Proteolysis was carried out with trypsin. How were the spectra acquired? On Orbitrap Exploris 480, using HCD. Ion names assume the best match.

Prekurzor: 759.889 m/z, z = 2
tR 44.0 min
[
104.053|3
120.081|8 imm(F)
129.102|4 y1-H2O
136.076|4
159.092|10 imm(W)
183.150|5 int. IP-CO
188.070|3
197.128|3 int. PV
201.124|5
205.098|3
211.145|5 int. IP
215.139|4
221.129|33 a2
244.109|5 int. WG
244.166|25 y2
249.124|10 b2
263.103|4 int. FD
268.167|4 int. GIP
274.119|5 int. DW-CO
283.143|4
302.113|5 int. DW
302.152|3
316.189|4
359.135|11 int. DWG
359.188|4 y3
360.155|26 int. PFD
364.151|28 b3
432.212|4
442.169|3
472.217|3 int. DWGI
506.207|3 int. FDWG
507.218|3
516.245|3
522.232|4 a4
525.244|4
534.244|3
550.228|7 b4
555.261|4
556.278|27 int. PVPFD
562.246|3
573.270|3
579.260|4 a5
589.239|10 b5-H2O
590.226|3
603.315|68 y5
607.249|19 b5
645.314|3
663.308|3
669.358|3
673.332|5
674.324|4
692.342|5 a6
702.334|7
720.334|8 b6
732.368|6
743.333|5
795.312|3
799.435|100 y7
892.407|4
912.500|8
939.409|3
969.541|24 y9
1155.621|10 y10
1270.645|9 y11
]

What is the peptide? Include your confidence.
TFDWGIPVPFDPK
ID confidence: confident

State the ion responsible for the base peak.
At m/z 799.435 the ion is y7, which denotes the last 7 residues (PVPFDPK), charge 1+.

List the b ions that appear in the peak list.
b2, b3, b4, b5 and b6.

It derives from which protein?
Methionine--tRNA ligase (metG, A0A1M4Z9G1, Desulfofundulus australicus), residues 207 to 219; the same sequence is also encoded elsewhere (other genes: 2).

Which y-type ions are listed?
y2, y3, y5, y7, y9, y10 and y11.